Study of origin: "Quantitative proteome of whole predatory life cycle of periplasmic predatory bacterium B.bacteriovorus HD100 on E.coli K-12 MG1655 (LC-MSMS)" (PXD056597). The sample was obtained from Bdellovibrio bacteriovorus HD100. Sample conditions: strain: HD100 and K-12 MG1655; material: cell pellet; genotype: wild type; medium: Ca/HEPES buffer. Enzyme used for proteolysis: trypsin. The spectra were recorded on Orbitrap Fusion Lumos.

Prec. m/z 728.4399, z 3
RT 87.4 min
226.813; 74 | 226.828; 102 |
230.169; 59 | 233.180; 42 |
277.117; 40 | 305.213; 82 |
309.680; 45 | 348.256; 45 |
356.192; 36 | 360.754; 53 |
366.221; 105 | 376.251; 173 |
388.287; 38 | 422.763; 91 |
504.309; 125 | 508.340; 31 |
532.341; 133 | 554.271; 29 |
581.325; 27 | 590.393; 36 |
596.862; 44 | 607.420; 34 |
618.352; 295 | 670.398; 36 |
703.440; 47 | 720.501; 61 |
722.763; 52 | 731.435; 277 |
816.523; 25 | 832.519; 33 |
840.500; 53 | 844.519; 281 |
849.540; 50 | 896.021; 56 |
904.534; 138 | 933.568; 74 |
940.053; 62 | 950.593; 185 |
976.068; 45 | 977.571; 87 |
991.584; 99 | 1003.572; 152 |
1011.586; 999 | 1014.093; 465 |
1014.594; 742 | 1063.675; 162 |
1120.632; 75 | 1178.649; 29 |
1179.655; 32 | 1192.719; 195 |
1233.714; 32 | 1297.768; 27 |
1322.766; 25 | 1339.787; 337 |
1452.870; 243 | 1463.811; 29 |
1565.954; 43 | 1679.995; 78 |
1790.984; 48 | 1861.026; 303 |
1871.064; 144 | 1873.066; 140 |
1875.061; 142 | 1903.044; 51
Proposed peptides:
- [TMTpro]-AQNLLFEITELK[TMTpro]R | 99%
Modified residues: a TMTpro tag on the N-terminus and a TMTpro tag on K12; Calculated monoisotopic mass: 2182.2971 Da; Precursor mass error: +0.4 ppm; Explained intensity: 48%; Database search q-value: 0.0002; Source protein: Predicted exonuclease of the beta-lactamase family (Bd2036, Q6MLH4); Protein positions: 246-258; Measured neutral mass: 2182.298 Da; Order taken from the database: K12-R13
What each peak is: 607.420 y2 | 720.501 y3 | 360.754 y3++ | 849.540 y4 | 950.593 y5 | 1063.675 y6 | 532.341 y6++ | 1192.719 y7 | 596.862 y7++ | 1339.787 y8 | 670.398 y8++ | 1452.870 y9 | 1565.954 y10 | 1679.995 y11 | 840.500 y11++ | 904.534 y12++ | 376.251 b1 | 504.309 b2 | 618.352 b3 | 731.435 b4 | 844.519 b5 | 991.584 b6 | 1120.632 b7 | 1233.714 b8 | 1463.811 b10 | 590.393 y2-NH3 | 832.519 y4-NH3 | 933.568 y5-NH3 | 1322.766 y8-NH3 | 896.021 y12-NH3++ | 348.256 a1 | 703.440 a4 | 816.523 a5 | 722.763 prec-NH3+++ | 277.117 int(FE) | 356.192 int(QNL) | 305.213 cleaved tag